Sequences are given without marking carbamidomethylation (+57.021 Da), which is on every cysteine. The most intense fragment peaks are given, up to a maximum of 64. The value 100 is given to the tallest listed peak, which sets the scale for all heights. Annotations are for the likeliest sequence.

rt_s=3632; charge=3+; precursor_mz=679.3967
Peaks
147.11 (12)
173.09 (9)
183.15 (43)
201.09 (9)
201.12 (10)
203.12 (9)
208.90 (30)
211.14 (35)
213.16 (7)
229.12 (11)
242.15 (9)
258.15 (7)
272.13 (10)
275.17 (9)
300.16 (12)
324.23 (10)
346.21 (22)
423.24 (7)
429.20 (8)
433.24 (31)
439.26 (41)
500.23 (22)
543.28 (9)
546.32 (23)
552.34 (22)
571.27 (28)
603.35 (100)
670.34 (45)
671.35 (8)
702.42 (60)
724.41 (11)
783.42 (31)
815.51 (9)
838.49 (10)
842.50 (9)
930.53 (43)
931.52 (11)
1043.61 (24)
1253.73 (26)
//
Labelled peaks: [(147.11, "y1 +K"), (275.17, "y2 +Q"), (346.21, "y3 +A"), (433.24, "y4 +S"), (546.32, "y5 +L"), (603.35, "y6 +G"), (702.42, "y7 +V"), (815.51, "y8 +L"), (930.53, "y9 +D"), (1043.61, "y10 +L"), (1253.73, "y12 +PL"), (300.16, "b3 +ADI"), (429.20, "b4 +E"), (500.23, "b5 +A"), (571.27, "b6 +A"), (670.34, "b7 +V"), (783.42, "b8 +L"), (258.15, "y2-NH3"), (543.28, "a6"), (173.09, "EA-CO internal"), (183.15, "LP-CO internal"), (201.09, "EA internal"), (201.12, "LS internal"), (211.14, "LP internal"), (213.16, "VL internal"), (229.12, "DI internal"), (242.15, "AAV internal"), (272.13, "EAA internal"), (324.23, "LPL internal"), (439.26, "PLLD internal"), (552.34, "PLLDL internal")]
Top candidate: ADIEAAVLPLLDLVGLSAQK, probability 99%
Modified residues: none; Formula: C92H158N22O29; Precursor error: +5.8 ppm; Matched intensity: 88%; Bond coverage: 16 of 19; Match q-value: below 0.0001; Observed mass: 2035.168 Da

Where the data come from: The analysed material came from Burkholderia sp. H5.7(2011). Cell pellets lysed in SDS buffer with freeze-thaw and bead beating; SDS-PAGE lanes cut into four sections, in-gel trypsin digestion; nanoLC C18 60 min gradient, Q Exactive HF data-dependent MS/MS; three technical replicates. Conditions of this sample: strain: SRS-46; genome: SAMN08567954; material: cells; treatment: untreated (no uranium); dose: 0 µM uranium; time: 1 day; medium: 4 M medium with 0.04% yeast extract. The proteins had been digested by trypsin.